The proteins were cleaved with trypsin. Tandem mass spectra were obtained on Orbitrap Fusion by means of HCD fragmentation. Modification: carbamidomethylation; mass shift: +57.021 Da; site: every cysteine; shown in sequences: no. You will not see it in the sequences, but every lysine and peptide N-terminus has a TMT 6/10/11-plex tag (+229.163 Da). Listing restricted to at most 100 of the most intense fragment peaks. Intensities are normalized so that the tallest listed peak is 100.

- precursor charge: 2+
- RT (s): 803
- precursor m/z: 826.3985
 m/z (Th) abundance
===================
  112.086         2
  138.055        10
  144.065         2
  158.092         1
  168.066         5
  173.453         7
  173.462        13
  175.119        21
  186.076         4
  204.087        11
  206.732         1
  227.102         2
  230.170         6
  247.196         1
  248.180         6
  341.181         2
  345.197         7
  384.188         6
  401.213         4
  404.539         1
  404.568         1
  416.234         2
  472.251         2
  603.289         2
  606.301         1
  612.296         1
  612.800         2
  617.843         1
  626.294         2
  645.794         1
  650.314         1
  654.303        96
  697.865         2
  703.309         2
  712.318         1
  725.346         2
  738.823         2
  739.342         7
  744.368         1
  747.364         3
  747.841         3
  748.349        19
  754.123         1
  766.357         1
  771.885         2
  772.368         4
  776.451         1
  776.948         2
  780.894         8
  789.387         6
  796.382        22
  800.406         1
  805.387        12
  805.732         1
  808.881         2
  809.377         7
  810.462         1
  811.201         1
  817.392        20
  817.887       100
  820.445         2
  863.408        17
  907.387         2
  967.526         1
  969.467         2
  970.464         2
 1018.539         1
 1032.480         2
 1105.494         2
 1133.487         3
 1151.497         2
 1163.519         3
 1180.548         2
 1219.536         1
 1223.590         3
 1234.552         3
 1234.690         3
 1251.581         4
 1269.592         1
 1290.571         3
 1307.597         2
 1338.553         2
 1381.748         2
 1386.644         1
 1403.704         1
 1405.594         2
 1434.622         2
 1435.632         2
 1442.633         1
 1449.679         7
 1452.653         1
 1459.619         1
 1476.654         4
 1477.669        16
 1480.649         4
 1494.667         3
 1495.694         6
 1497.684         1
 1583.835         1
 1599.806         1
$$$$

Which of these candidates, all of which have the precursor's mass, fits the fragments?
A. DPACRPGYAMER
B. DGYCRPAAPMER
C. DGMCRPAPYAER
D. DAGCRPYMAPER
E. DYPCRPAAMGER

(D)

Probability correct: 99%
Matched peaks: 112.086 (imm. R-NH3) | 158.092 (y1-NH3) | 175.119 (y1) | 227.102 (internal PE) | 230.170 (tag ion) | 345.197 (b1) | 384.188 (y3-NH3) | 401.213 (y3) | 416.234 (b2) | 472.251 (y4) | 603.289 (y5) | 626.294 (b9 2+) | 645.794 (y11-NH3 2+) | 654.303 (y11 2+) | 739.342 (b11 2+) | 748.349 (y6-H2O) | 766.357 (y6) | 772.368 (b5-NH3) | 789.387 (b5) | 817.392 (parent-H2O 2+) | 817.887 (parent-NH3 2+) | 863.408 (y7) | 1032.480 (b7-NH3) | 1163.519 (b8-NH3) | 1180.548 (b8) | 1219.536 (y10-NH3) | 1223.590 (a9) | 1234.552 (b9-NH3) | 1251.581 (b9) | 1290.571 (y11-NH3) | 1307.597 (y11) | 1449.679 (a11) | 1477.669 (b11)